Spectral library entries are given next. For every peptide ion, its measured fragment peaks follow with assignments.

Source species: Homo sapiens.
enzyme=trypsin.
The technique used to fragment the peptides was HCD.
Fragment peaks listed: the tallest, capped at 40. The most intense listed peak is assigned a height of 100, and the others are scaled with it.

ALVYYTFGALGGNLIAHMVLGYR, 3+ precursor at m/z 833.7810
120.081 29 imm F
129.103 10
136.076 33 imm Y
157.134 47 a2+
175.119 15 y1+
185.129 90 b2+
235.145 16 int. VY-CO
239.176 15
263.139 14 int. VY
284.197 65 b3+
299.140 13 int. YY-CO
327.134 9 int. YY
395.205 23 y3+
419.266 9 a4+
447.262 18 b4+
508.290 24 y4+
607.360 21 y5+
700.878 36 y13++
738.406 20 y6+
757.423 32 y14++
757.921 35 y14++ iso1
792.941 17 y15++
793.444 19 y15++ iso1
821.452 61 y16++
875.457 40 y7+
894.985 48 y17++
901.486 12
936.995 9 y18-NH3++
945.510 52 y18++
946.501 100 y8+
1027.043 42 y19++
1059.581 31 y9+
1099.561 10
1108.571 31 y20++
1109.073 46 y20++ iso1
1158.606 12
1172.656 12 y10+
1343.728 11 y12+
1400.753 45 y13+
1513.829 15 y14+
Estimated confidence: secure, 99%